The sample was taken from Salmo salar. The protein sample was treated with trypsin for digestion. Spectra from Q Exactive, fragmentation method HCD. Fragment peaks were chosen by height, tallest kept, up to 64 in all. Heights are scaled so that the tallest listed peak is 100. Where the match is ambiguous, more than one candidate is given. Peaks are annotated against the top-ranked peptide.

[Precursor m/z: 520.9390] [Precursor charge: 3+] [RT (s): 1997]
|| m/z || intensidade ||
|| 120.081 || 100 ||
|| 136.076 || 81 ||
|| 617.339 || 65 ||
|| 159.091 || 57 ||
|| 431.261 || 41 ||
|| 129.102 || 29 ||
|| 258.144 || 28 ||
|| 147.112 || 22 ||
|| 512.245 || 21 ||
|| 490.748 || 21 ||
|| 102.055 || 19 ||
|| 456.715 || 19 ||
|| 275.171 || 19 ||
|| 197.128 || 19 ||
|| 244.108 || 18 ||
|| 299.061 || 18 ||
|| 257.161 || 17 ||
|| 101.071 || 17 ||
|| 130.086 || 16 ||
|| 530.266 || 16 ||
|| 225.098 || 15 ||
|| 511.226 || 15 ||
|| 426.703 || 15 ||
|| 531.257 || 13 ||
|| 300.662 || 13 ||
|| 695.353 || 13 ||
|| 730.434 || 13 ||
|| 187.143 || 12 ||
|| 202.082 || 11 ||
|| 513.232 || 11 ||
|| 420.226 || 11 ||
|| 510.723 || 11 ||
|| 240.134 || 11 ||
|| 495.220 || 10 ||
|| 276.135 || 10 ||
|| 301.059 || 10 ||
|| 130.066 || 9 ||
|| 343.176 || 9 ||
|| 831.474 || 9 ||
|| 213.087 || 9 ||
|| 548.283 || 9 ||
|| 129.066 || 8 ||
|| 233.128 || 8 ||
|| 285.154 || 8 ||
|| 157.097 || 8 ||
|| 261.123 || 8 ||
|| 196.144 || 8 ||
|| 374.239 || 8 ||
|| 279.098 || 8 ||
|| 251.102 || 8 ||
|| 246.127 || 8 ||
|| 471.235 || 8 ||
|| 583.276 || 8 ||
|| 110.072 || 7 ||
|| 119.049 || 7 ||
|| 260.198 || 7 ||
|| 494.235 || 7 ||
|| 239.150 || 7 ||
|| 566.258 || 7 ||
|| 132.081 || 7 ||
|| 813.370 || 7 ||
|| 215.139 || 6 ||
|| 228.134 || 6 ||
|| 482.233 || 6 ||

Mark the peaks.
{"y1": 147.112, "y2": 275.171, "y3": 374.239, "y4": 431.261, "y5": 617.339, "y7": 831.474, "y1-H2O": 129.102, "y1-NH3": 130.086, "y2-H2O": 257.161, "y2-NH3": 258.144, "y5-NH3++": 300.662, "b5-H2O": 512.245, "b5-NH3": 513.232, "b6-H2O": 583.276, "b8-H2O": 813.370, "a1": 101.071, "internal-GVQ": 285.154, "internal-WGV": 343.176, "internal-WGVQ": 471.235, "immonium E": 102.055, "immonium W": 159.091}

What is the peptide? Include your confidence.
QLSNSAETLWGVQK
Assignment confidence: high
Probably co-isolated: SHKEPYYDYAGAFQC(cam)LK (4+, m/z 519.99): b2 225.098, y2 260.198, y3 420.226, b4 482.233, y4 548.283, y5 695.353